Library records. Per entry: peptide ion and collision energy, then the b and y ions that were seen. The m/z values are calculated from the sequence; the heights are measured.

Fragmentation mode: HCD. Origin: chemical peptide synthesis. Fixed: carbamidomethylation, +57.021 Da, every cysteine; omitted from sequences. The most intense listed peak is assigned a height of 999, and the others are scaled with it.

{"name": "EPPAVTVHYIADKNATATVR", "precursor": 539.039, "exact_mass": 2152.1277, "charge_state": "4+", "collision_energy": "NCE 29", "ms2": [[175.119, 81, "y1"], [227.103, 48, "b2"], [366.704, 32, "y7(2+)"], [375.235, 64, "y3"], [430.751, 113, "y8(2+)"], [446.272, 177, "y4"], [487.260, 193, "y13(3+)"], [488.265, 81, "y9(2+)"], [523.783, 113, "y10(2+)"], [547.320, 370, "y5"], [553.965, 258, "y15(3+)"], [554.295, 274, "b10(2+)"], [580.325, 113, "y11(2+)"], [586.988, 161, "y16(3+)"], [610.667, 177, "y17(3+)"], [618.357, 226, "y6"], [643.018, 999, "y18(3+)"], [661.857, 290, "y12(2+)"], [694.377, 48, "b7"], [730.386, 290, "y13(2+)"], [732.400, 258, "y7"], [768.396, 48, "b14(2+)"], [830.444, 306, "y15(2+)"], [831.436, 97, "b8"], [860.495, 48, "y8"], [879.979, 210, "y16(2+)"], [915.497, 129, "y17(2+)"], [975.522, 32, "y9"], [1046.559, 81, "y10"]]}

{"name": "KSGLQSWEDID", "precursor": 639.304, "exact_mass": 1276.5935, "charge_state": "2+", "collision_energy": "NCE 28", "ms2": [[134.045, 80, "y1"], [216.134, 20, "b2"], [247.129, 160, "y2"], [362.156, 20, "y3"], [386.240, 60, "b4"], [394.208, 30, "b7(2+)"], [458.730, 40, "b8(2+)"], [491.198, 20, "y4"], [514.298, 160, "b5"], [516.243, 190, "b9(2+)"], [572.785, 30, "b10(2+)"], [601.330, 120, "b6"], [787.410, 170, "b7"], [916.452, 160, "b8"], [1031.479, 999, "b9"], [1144.563, 50, "b10"]]}

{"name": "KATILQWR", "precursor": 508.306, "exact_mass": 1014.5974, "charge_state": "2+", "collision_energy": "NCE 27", "ms2": [[175.119, 60, "y1"], [200.139, 230, "b2"], [301.187, 60, "b3"], [361.198, 70, "y2"], [408.740, 20, "y6(2+)"], [414.271, 70, "b4"], [489.257, 190, "y3"], [527.355, 50, "b5"], [602.341, 440, "y4"], [655.414, 30, "b6"], [715.425, 250, "y5"], [816.473, 999, "y6"], [841.493, 20, "b7"], [887.510, 889, "y7"]]}

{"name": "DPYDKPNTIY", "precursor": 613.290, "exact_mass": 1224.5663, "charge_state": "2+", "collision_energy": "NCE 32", "ms2": [[182.081, 599, "y1"], [213.087, 410, "b2"], [295.165, 140, "y2"], [376.150, 250, "b3"], [466.211, 300, "b8(2+)"], [491.177, 260, "b4"], [555.777, 60, "y9(2+)"], [607.309, 150, "y5"], [619.272, 160, "b5"], [735.404, 100, "y6"], [830.368, 130, "b7"], [850.430, 180, "y7"], [931.416, 999, "b8"], [1013.494, 260, "y8"], [1044.500, 200, "b9"]]}

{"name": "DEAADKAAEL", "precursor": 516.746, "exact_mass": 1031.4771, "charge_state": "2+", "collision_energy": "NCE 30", "ms2": [[132.102, 290, "y1"], [245.077, 999, "b2"], [261.145, 30, "y2"], [316.114, 270, "b3"], [387.151, 50, "b4"], [394.711, 10, "y8(2+)"], [502.178, 30, "b5"], [531.314, 60, "y5"], [630.273, 20, "b6"], [646.341, 210, "y6"], [701.310, 60, "b7"], [717.378, 330, "y7"], [772.347, 130, "b8"], [788.415, 519, "y8"], [901.390, 130, "b9"]]}

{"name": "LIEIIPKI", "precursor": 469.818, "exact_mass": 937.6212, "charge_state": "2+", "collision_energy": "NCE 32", "ms2": [[132.102, 30, "y1"], [227.175, 220, "b2"], [260.197, 90, "y2"], [356.218, 170, "b3"], [357.250, 999, "y3"], [469.302, 50, "b4"], [470.334, 130, "y4"], [583.418, 80, "y5"], [712.460, 260, "y6"], [825.544, 50, "y7"]]}

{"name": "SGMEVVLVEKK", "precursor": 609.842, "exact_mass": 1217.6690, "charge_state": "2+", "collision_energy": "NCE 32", "ms2": [[145.061, 90, "b2"], [147.113, 150, "y1"], [275.208, 430, "y2"], [276.101, 350, "b3"], [404.250, 290, "y3"], [405.144, 519, "b4"], [407.773, 30, "y7(2+)"], [472.295, 80, "y8(2+)"], [503.319, 340, "y4"], [504.212, 290, "b5"], [537.815, 190, "y9(2+)"], [566.326, 140, "y10(2+)"], [603.281, 120, "b6"], [616.403, 599, "y5"], [715.471, 999, "y6"], [716.365, 60, "b7"], [814.540, 719, "y7"], [943.582, 569, "y8"], [1074.623, 70, "y9"], [1131.644, 30, "y10"]]}

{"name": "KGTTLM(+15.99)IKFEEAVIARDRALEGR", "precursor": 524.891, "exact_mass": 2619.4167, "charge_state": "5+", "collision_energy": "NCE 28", "ms2": [[175.119, 111, "y1"], [232.140, 48, "y2"], [324.673, 48, "b6(2+)"], [351.206, 95, "y6(2+)"], [361.183, 32, "y3"], [442.925, 174, "y12(3+)"], [485.939, 79, "y13(3+)"], [501.303, 79, "b5"], [522.289, 507, "y9(2+)"], [528.953, 206, "y14(3+)"], [545.304, 32, "y5"], [577.976, 999, "y15(3+)"], [583.318, 32, "b10(2+)"], [620.674, 365, "y16(3+)"], [647.839, 48, "b11(2+)"], [648.339, 111, "b6"], [658.369, 270, "y17(3+)"], [683.358, 32, "b12(2+)"], [707.381, 111, "y18(3+)"], [761.423, 63, "b7"]]}

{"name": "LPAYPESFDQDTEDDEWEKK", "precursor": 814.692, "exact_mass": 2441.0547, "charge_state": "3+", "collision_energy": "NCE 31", "ms2": [[147.113, 221, "y1"], [211.144, 515, "b2"], [275.208, 452, "y2"], [282.181, 704, "b3"], [360.190, 32, "y5(2+)"], [404.250, 158, "y3"], [417.703, 63, "y6(2+)"], [445.245, 326, "b4"], [475.217, 63, "y7(2+)"], [539.738, 32, "y8(2+)"], [542.297, 21, "b5"], [647.775, 53, "y10(2+)"], [671.340, 116, "b6"], [711.805, 63, "y11(2+)"], [719.372, 200, "y5"], [758.372, 116, "b7"], [769.318, 63, "y12(2+)"], [834.399, 242, "y6"], [842.852, 63, "y13(2+)"], [886.368, 168, "y14(2+)"], [905.440, 84, "b8"], [949.426, 347, "y7"], [950.890, 53, "y15(2+)"], [999.416, 999, "y16(2+)"], [1020.467, 137, "b9"], [1078.469, 305, "y8"], [1080.948, 168, "y17(2+)"], [1116.466, 74, "y18(2+)"], [1148.526, 21, "b10"], [1164.993, 42, "y19(2+)"], [1179.516, 326, "y9"], [1263.553, 42, "b11"], [1294.543, 231, "y10"], [1422.602, 84, "y11"], [1537.629, 105, "y12"], [1684.697, 32, "y13"], [1771.729, 53, "y14"], [1997.825, 21, "y16"]]}

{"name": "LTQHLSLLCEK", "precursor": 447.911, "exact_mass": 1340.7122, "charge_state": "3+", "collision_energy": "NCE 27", "ms2": [[147.113, 90, "y1"], [215.139, 130, "b2"], [240.632, 20, "b4(2+)"], [275.139, 30, "y4(2+)"], [276.155, 80, "y2"], [331.681, 30, "y5(2+)"], [340.690, 20, "b6(2+)"], [436.186, 320, "y3"], [480.257, 180, "b4"], [500.268, 659, "y8(2+)"], [549.270, 380, "y4"], [564.298, 80, "y9(2+)"], [593.341, 30, "b5"], [614.821, 999, "y10(2+)"], [662.354, 270, "y5"], [680.373, 100, "b6"], [749.386, 539, "y6"], [793.457, 70, "b7"], [862.470, 350, "y7"], [999.529, 220, "y8"]]}

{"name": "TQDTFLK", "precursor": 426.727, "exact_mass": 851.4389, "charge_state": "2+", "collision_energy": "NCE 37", "ms2": [[147.113, 999, "y1"], [230.114, 300, "b2"], [260.197, 969, "y2"], [345.140, 210, "b3"], [407.265, 350, "y3"], [508.313, 360, "y4"], [623.340, 440, "y5"], [751.398, 90, "y6"]]}